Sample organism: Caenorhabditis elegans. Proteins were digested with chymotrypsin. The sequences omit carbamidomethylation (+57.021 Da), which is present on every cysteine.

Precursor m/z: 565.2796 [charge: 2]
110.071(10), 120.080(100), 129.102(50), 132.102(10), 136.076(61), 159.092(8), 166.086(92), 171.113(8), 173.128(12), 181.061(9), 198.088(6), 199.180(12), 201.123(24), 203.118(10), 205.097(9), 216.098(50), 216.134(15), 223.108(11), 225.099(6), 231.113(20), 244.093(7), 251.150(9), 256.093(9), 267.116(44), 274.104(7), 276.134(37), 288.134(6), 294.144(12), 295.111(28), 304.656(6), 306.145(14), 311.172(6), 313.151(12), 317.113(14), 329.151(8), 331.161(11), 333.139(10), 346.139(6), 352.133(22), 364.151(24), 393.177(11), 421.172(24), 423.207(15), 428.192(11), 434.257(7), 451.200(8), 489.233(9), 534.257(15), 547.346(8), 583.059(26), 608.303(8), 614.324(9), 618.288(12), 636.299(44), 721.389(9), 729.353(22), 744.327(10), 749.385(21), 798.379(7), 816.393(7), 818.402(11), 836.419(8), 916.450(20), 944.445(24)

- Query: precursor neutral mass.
  A neutral mass of 1128.545 Da follows from (m/z − 1.00728) × 2.

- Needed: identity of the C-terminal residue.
  F = phenylalanine.

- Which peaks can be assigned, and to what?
  120.080 is immonium F, 166.086 is y1+, 636.299 is b6+, 276.134 is y2-H2O+, 421.172 is int DTGF, 364.151 is y3-NH3+, 749.385 is b7+, 216.134 is b2+, 306.145 is int TGF, 313.151 is b3-H2O+, 618.288 is b6-H2O+, 294.144 is y2+, 818.402 is b8-H2O+, 331.161 is b3+, 489.233 is b5+, 721.389 is a7+, 256.093 is int DTG-H2O, 836.419 is b8+, 608.303 is a6+, 274.104 is int DTG, 288.134 is int TGF-H2O

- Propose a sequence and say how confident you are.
  SKDTGFLSQF
Probability: 99%

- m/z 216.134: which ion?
  Peak at m/z 216.134, assigned b2+: the first 2 residues (SK), charge 1+.

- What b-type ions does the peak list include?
  b2, b3, b5, b6, b7 and b8.

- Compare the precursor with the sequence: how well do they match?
  The error is -0.4 ppm, given a calculated m/z of 565.2798.